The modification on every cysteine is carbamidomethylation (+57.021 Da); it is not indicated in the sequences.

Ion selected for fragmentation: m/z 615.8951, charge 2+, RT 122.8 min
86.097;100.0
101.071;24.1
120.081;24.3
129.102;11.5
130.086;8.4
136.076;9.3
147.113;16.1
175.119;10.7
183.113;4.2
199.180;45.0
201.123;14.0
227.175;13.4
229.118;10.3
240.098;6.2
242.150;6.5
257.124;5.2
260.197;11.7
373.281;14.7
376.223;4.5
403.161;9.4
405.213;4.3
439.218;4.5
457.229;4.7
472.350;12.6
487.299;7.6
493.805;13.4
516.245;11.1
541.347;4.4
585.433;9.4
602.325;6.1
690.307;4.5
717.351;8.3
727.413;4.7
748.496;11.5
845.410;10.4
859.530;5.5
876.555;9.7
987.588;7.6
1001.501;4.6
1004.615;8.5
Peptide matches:
* LLQQYLVLLK (99%)
Modifications: none; Chemical formula: C60H103N13O14; Error: +0.7 ppm; Cleavages seen: 8 of 9; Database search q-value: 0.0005; Organism: Dicentrarchus labrax; Observed mass: 1229.776 Da
Fragment assignments:
86.097;100.0 <immonium L/I>
101.071;24.1 <immonium Q>
120.081;24.3 <?>
129.102;11.5 <y1-18>
130.086;8.4 <y1-17>
136.076;9.3 <immonium Y>
147.113;16.1 <y1>
175.119;10.7 <?>
183.113;4.2 <?>
199.180;45.0 <a2>
201.123;14.0 <?>
227.175;13.4 <b2>
229.118;10.3 <?>
240.098;6.2 <?>
242.150;6.5 <LQ internal>
257.124;5.2 <QQ internal>
260.197;11.7 <y2>
373.281;14.7 <y3>
376.223;4.5 <YLV internal>
403.161;9.4 <?>
405.213;4.3 <QYL internal>
439.218;4.5 <?>
457.229;4.7 <?>
472.350;12.6 <y4>
487.299;7.6 <?>
493.805;13.4 <?>
516.245;11.1 <?>
541.347;4.4 <?>
585.433;9.4 <y5>
602.325;6.1 <?>
690.307;4.5 <?>
717.351;8.3 <?>
727.413;4.7 <?>
748.496;11.5 <y6>
845.410;10.4 <?>
859.530;5.5 <y7-17>
876.555;9.7 <y7>
987.588;7.6 <y8-17>
1001.501;4.6 <?>
1004.615;8.5 <y8>

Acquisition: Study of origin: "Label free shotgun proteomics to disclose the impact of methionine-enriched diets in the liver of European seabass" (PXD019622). Species sampled: Dicentrarchus labrax. Recorded for this sample: material: liver; time: 85 days of feeding. The peptides result from digestion with trypsin. The peptides were measured on Q Exactive.